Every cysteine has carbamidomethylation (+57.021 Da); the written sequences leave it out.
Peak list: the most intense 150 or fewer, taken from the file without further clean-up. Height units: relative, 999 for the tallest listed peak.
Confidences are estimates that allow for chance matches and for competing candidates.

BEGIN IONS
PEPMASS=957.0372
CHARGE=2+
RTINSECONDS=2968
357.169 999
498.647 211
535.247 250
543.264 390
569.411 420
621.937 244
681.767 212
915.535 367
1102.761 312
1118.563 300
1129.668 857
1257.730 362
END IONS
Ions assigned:
y5: 569.41
y8: 915.54
y10: 1129.67
y11: 1257.73
b4: 543.26
Suggested sequence: DIQWLQTITNMPILVK
Estimated confidence: 90%
Also possible: none found
PTMs: none
Calculated mass: 1912.0492 Da
Explained intensity: 49%
Bond coverage: 5 of 15
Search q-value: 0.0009
Order not fixed by the main ion series: D1-W4, T7-I8, T9-M11, P12-K16

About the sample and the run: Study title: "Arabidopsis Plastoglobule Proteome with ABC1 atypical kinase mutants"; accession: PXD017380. Organism(s): Arabidopsis thaliana. Sample details: strain: Col-0; time: 2.5 weeks growth; medium: soil, 16 hour photoperiod. Digest: trypsin. Measurements were performed with Q Exactive as the instrument.